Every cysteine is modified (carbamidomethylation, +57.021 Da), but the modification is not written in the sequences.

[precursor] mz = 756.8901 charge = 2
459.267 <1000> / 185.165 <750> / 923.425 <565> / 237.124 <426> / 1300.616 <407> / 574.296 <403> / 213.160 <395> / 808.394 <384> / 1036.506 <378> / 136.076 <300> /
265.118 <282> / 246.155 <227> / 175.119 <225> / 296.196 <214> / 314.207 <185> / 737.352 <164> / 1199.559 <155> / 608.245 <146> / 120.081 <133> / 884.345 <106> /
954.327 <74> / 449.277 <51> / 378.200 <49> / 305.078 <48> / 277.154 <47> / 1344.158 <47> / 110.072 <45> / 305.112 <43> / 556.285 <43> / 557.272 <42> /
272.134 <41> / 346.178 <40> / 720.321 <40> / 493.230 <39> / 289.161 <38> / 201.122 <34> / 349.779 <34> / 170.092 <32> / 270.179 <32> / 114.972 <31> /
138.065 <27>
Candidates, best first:
1) IVTYLDAYN(deam)GINR | 0.98
Mods: deamidation on N9; Chemical formula: C68H105N17O22; Calculated mass: 1511.7620 Da; Precursor error: +2.4 ppm; Backbone bonds with an ion: 10 of 12; Stretches of unproven order: I1-V2, G10-I11
Assignments: y1 175.119; y2 289.161; y4 459.267; y5 574.296; y6 737.352; y7 808.394; y8 923.425; y9 1036.506; y10 1199.559; y11 1300.616; b2 213.160; b3 314.207; y2-NH3 272.134; y5-NH3 557.272; y6-NH3 720.321; b3-H2O 296.196; a2 185.165; int(VT) 201.122; int(TY-CO) 237.124; int(TY) 265.118; int(YL) 277.154; int(TYL) 378.200; int(TYLD) 493.230; Y immonium 136.076

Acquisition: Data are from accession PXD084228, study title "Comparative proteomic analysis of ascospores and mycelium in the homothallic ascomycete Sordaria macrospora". Material from Sordaria macrospora was analysed. Recorded for this sample: genotype: wild type; medium: SWG medium. The peptides result from digestion with trypsin. Fragmentation was carried out by HCD, with Q Exactive HF as the instrument.